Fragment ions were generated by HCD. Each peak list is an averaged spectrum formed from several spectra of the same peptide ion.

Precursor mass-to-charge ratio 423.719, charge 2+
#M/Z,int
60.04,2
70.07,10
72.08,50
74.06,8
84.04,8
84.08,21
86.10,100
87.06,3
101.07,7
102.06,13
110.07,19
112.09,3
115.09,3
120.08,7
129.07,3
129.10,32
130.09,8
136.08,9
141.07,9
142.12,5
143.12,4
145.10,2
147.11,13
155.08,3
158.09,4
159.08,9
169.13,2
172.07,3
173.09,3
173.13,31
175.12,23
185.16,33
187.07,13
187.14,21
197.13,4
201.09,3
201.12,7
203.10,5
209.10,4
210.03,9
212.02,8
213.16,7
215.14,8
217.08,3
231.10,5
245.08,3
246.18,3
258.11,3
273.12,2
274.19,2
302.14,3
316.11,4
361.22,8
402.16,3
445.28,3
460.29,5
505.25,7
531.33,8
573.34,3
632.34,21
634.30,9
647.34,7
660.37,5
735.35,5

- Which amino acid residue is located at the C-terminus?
  It is arginine (R).

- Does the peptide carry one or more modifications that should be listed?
  None.

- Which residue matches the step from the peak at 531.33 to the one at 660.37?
  The gap is 129.04, which matches glutamate (E), residue mass 129.04.

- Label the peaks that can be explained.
  60.04 is immonium S; 72.08 is immonium V; 84.04 is immonium E-H2O; 102.06 is immonium E; 112.09 is immonium R-NH3; 158.09 is y1-NH3; 159.08 is a2; 175.12 is y1; 187.07 is b2; 274.19 is y2; 316.11 is b3; 361.22 is y3; 460.29 is y4; 531.33 is y5; 660.37 is y6

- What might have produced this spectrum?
  1) ADEAVSVR | strong
2) ADEERVK | very weak

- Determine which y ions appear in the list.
  y1, y2, y3, y4, y5 and y6.

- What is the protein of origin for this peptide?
  tRNA(Ile)-lysidine synthase (tilS, P52097), residues 352 to 359.